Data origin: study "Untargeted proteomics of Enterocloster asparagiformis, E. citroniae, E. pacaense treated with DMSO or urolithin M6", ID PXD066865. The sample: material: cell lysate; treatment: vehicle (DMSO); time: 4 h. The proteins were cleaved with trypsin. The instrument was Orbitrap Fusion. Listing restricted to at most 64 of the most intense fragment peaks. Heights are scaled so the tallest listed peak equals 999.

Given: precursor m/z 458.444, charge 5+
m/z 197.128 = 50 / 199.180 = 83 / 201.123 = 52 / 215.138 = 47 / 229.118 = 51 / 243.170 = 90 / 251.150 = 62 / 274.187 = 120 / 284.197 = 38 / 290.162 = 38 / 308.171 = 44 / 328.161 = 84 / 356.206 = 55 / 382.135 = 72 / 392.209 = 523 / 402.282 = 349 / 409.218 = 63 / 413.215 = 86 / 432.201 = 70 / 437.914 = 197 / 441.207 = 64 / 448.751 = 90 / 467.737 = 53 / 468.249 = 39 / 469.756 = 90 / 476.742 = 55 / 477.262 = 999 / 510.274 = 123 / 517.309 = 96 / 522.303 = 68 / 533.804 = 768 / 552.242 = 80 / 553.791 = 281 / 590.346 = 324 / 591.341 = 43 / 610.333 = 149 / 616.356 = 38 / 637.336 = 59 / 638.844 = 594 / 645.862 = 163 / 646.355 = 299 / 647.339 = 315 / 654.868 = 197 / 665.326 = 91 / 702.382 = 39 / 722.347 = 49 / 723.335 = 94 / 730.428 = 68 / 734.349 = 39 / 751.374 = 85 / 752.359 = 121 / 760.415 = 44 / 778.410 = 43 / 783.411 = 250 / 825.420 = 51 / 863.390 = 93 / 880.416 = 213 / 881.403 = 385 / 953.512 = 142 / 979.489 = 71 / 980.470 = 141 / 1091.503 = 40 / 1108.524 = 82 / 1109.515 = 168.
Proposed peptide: GTLHLN[Deamidated]DEVEIIGIHEDVRK
Certainty: very strong
Mods: deamidation on N6; Molecular formula: C99H162N28O34; Monoisotopic mass: 2287.1808 Da; Matched intensity: 64%; Precursor neutral mass: 2287.184 Da; Stretches of unproven order: G1-H4, V18-K20
Fragment matches:
477.262: y8 2+
533.804: y9 2+
392.209: y6 2+
881.403: b8
402.282: y3
590.346: y10 2+
646.355: y5
783.411: y6
654.868: y11 2+
1109.515: b10
645.862: y11-H2O 2+
953.512: y8
980.470: b9
752.359: b7
517.309: y4
863.390: b8-H2O
448.751: y7 2+
382.135: internal-HED
432.201: b8-H2O 2+
522.303: b5
441.207: b8 2+
409.218: b4
251.150: internal-LH
637.336: b6
356.206: y9 3+
201.123: internal-LN[Deamidated]-CO
229.118: internal-LN[Deamidated]
197.128: internal-TL-H2O
215.138: internal-TL
760.415: y13-NH3 2+
308.171: internal-GIH
1091.503: b10-H2O
734.349: b7-H2O
284.197: internal-IIG